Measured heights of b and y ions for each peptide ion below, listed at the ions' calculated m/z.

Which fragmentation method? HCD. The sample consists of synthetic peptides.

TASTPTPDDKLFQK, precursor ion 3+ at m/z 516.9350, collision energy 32
m/z:147.113 | ab:14 | ann:y1,
m/z:173.092 | ab:61 | ann:b2,
m/z:260.124 | ab:8 | ann:b3,
m/z:275.171 | ab:6 | ann:y2,
m/z:332.213 | ab:2 | ann:y5++,
m/z:389.727 | ab:12 | ann:y6++,
m/z:422.240 | ab:11 | ann:y3,
m/z:447.240 | ab:2 | ann:y7++,
m/z:495.766 | ab:85 | ann:y8++,
m/z:535.324 | ab:12 | ann:y4,
m/z:546.290 | ab:22 | ann:y9++,
m/z:594.817 | ab:65 | ann:y10++,
m/z:645.340 | ab:17 | ann:y11++,
m/z:663.419 | ab:10 | ann:y5,
m/z:688.856 | ab:13 | ann:y12++,
m/z:724.375 | ab:2 | ann:y13++,
m/z:778.446 | ab:13 | ann:y6,
m/z:893.473 | ab:8 | ann:y7,
m/z:990.525 | ab:100 | ann:y8,
m/z:1091.573 | ab:12 | ann:y9,
m/z:1188.626 | ab:20 | ann:y10

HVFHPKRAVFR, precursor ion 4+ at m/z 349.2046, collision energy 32
m/z:175.119 | ab:12 | ann:y1,
m/z:237.135 | ab:18 | ann:b2,
m/z:261.135 | ab:3 | ann:b4++,
m/z:291.852 | ab:18 | ann:y7+++,
m/z:322.187 | ab:7 | ann:y2,
m/z:324.701 | ab:6 | ann:y5++,
m/z:337.538 | ab:4 | ann:y8+++,
m/z:384.203 | ab:18 | ann:b3,
m/z:388.748 | ab:39 | ann:y6++,
m/z:421.256 | ab:4 | ann:y3,
m/z:437.275 | ab:100 | ann:y7++,
m/z:492.293 | ab:10 | ann:y4,
m/z:505.804 | ab:9 | ann:y8++,
m/z:521.262 | ab:1 | ann:b4,
m/z:579.338 | ab:7 | ann:y9++

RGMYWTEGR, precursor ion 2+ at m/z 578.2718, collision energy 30
m/z:175.119 | ab:20 | ann:y1,
m/z:232.140 | ab:100 | ann:y2,
m/z:924.403 | ab:80 | ann:b7,
m/z:999.435 | ab:40 | ann:y8

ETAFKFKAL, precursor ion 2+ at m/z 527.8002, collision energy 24
m/z:203.139 | ab:84 | ann:y2,
m/z:231.098 | ab:39 | ann:b2,
m/z:302.135 | ab:19 | ann:b3,
m/z:331.234 | ab:15 | ann:y3,
m/z:377.237 | ab:7 | ann:y6++,
m/z:412.755 | ab:65 | ann:y7++,
m/z:426.734 | ab:7 | ann:b7++,
m/z:449.203 | ab:13 | ann:b4,
m/z:462.253 | ab:100 | ann:b8++,
m/z:463.279 | ab:73 | ann:y8++,
m/z:478.302 | ab:38 | ann:y4,
m/z:577.298 | ab:7 | ann:b5,
m/z:606.397 | ab:45 | ann:y5,
m/z:724.366 | ab:14 | ann:b6,
m/z:753.466 | ab:37 | ann:y6,
m/z:824.503 | ab:57 | ann:y7,
m/z:852.461 | ab:33 | ann:b7,
m/z:923.499 | ab:10 | ann:b8,
m/z:925.551 | ab:4 | ann:y8

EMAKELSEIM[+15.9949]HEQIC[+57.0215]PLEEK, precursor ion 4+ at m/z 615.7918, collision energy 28
m/z:147.113 | ab:2 | ann:y1,
m/z:276.155 | ab:3 | ann:y2,
m/z:308.171 | ab:6 | ann:y5++,
m/z:388.186 | ab:4 | ann:y6++,
m/z:405.198 | ab:3 | ann:y3,
m/z:439.206 | ab:3 | ann:b11+++,
m/z:518.282 | ab:4 | ann:y4,
m/z:615.335 | ab:100 | ann:y5,
m/z:641.808 | ab:2 | ann:y10++,
m/z:715.326 | ab:5 | ann:y11++,
m/z:722.826 | ab:4 | ann:b12++,
m/z:734.026 | ab:5 | ann:y18+++,
m/z:771.868 | ab:6 | ann:y12++,
m/z:775.365 | ab:10 | ann:y6,
m/z:777.706 | ab:1 | ann:y19+++,
m/z:786.855 | ab:7 | ann:b13++,
m/z:836.389 | ab:3 | ann:y13++,
m/z:843.397 | ab:5 | ann:b14++,
m/z:879.906 | ab:4 | ann:y14++,
m/z:888.450 | ab:2 | ann:y7,
m/z:1000.969 | ab:2 | ann:y16++

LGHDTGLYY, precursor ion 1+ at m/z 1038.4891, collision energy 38
m/z:171.113 | ab:3 | ann:b2,
m/z:182.081 | ab:5 | ann:y1,
m/z:308.172 | ab:100 | ann:b3,
m/z:345.145 | ab:11 | ann:y2,
m/z:423.199 | ab:60 | ann:b4,
m/z:524.246 | ab:30 | ann:b5,
m/z:581.268 | ab:72 | ann:b6,
m/z:694.352 | ab:17 | ann:b7,
m/z:857.415 | ab:5 | ann:b8

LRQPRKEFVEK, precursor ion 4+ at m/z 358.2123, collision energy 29
m/z:147.113 | ab:53 | ann:y1,
m/z:188.116 | ab:4 | ann:y3++,
m/z:199.629 | ab:2 | ann:b3++,
m/z:261.650 | ab:7 | ann:y4++,
m/z:270.192 | ab:16 | ann:b2,
m/z:276.155 | ab:60 | ann:y2,
m/z:303.519 | ab:22 | ann:b7+++,
m/z:326.206 | ab:18 | ann:b5++,
m/z:344.866 | ab:2 | ann:y8+++,
m/z:352.542 | ab:32 | ann:b8+++,
m/z:375.224 | ab:58 | ann:y3,
m/z:385.565 | ab:12 | ann:b9+++,
m/z:390.254 | ab:78 | ann:b6++,
m/z:398.251 | ab:11 | ann:b3,
m/z:428.579 | ab:16 | ann:b10+++,
m/z:439.586 | ab:5 | ann:y10+++,
m/z:454.775 | ab:100 | ann:b7++,
m/z:516.795 | ab:9 | ann:y8++,
m/z:522.292 | ab:22 | ann:y4,
m/z:528.309 | ab:85 | ann:b8++,
m/z:577.843 | ab:38 | ann:b9++,
m/z:642.365 | ab:7 | ann:b10++,
m/z:651.335 | ab:2 | ann:y5

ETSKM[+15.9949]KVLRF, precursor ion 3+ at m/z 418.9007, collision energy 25
m/z:166.086 | ab:3 | ann:y1,
m/z:231.098 | ab:8 | ann:b2,
m/z:267.674 | ab:17 | ann:y4++,
m/z:322.187 | ab:8 | ann:y2,
m/z:331.721 | ab:8 | ann:y5++,
m/z:405.239 | ab:23 | ann:y6++,
m/z:410.715 | ab:5 | ann:b7++,
m/z:435.271 | ab:100 | ann:y3,
m/z:469.286 | ab:14 | ann:y7++,
m/z:512.802 | ab:77 | ann:y8++,
m/z:534.340 | ab:45 | ann:y4,
m/z:545.308 | ab:14 | ann:b9++,
m/z:563.326 | ab:34 | ann:y9++,
m/z:593.260 | ab:1 | ann:b5,
m/z:662.435 | ab:6 | ann:y5,
m/z:721.355 | ab:1 | ann:b6,
m/z:809.470 | ab:3 | ann:y6

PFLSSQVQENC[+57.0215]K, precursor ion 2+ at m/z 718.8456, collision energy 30
m/z:147.113 | ab:3 | ann:y1,
m/z:245.128 | ab:100 | ann:b2,
m/z:307.143 | ab:13 | ann:y2,
m/z:358.213 | ab:24 | ann:b3,
m/z:421.186 | ab:17 | ann:y3,
m/z:445.245 | ab:12 | ann:b4,
m/z:550.229 | ab:20 | ann:y4,
m/z:596.785 | ab:2 | ann:y10++,
m/z:660.335 | ab:5 | ann:b6,
m/z:670.319 | ab:2 | ann:y11++,
m/z:678.288 | ab:26 | ann:y5,
m/z:759.404 | ab:7 | ann:b7,
m/z:777.356 | ab:24 | ann:y6,
m/z:887.462 | ab:4 | ann:b8,
m/z:905.415 | ab:12 | ann:y7,
m/z:992.447 | ab:32 | ann:y8,
m/z:1016.505 | ab:2 | ann:b9,
m/z:1079.479 | ab:78 | ann:y9,
m/z:1130.548 | ab:2 | ann:b10,
m/z:1192.563 | ab:63 | ann:y10,
m/z:1339.631 | ab:18 | ann:y11